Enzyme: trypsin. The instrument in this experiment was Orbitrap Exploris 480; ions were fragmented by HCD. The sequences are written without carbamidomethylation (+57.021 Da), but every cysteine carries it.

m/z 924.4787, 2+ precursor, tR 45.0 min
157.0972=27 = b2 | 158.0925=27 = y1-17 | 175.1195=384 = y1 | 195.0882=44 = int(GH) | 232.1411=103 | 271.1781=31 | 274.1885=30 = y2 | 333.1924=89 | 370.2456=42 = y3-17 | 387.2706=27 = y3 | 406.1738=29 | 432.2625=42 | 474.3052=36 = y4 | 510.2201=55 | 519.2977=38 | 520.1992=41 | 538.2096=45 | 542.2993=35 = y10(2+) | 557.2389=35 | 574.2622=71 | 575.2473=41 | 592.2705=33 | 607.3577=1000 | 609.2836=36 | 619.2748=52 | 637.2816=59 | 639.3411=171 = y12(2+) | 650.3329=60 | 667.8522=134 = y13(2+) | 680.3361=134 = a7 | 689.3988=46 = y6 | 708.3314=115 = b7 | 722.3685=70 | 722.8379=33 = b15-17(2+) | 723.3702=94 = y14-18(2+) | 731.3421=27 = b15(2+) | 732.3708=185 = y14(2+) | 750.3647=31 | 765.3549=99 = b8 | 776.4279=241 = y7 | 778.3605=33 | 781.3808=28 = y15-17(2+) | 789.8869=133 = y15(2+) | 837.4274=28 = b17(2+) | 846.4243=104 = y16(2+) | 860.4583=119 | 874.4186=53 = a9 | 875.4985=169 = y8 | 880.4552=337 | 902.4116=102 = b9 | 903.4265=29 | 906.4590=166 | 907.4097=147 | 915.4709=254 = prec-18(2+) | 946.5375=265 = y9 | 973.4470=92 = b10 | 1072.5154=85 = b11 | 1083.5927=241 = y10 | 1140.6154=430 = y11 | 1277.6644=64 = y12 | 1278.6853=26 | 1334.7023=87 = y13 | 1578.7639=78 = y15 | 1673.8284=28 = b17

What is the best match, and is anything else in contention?
GVIDEGHGHAVSSQSIVR - 90%

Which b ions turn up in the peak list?
b2, b7, b8, b9, b10, b11, b15 and b17.

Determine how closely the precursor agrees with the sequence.
The calculated value is m/z 924.4716, and the resulting error is +7.7 ppm.